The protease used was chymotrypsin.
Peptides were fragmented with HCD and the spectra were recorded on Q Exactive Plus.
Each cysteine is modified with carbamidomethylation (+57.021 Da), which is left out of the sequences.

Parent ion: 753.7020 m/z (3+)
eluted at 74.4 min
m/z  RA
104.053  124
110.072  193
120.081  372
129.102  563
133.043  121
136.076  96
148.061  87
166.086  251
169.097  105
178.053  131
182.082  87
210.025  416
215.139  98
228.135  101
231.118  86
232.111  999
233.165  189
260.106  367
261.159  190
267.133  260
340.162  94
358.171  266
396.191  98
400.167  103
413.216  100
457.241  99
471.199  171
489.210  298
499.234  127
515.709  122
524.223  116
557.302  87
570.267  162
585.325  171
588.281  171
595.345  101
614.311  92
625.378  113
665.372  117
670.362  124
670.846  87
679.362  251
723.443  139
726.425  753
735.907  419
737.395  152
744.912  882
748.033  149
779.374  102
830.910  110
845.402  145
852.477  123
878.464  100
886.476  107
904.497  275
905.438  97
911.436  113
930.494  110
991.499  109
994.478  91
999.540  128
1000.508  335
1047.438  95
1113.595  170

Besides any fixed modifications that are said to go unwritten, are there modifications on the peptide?
No, none to report.

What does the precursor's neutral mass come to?
The value is 2258.084 Da, the product of (m/z − 1.00728) and 3.

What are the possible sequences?
CVEDSKDVNVNFEKSKLTF
Confidence: 99%
Competing matches: -

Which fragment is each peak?
y(1) 166.086, y(2) 267.133, y(5) 595.345, y(6) 723.443, y(7) 852.477, y(8) 999.540, y(9) 1113.595, y(9)(2+) 557.302, y(15)(2+) 878.464, y(17)(2+) 1000.508, b(2) 260.106, b(9) 1047.438, b(9)(2+) 524.223, y(17)-H2O(2+) 991.499, b(9)-NH3(2+) 515.709, a(1) 133.043, a(2) 232.111, p-NH3(3+) 748.033, int KDVN 457.241, Imm-F 120.081

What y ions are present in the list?
y1, y2, y5, y6, y7, y8, y9, y15 and y17.

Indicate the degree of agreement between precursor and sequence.
Error -2.1 ppm vs. calculated m/z 753.7036.

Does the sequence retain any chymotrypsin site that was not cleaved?
The peptide has 2, after F12 and L17.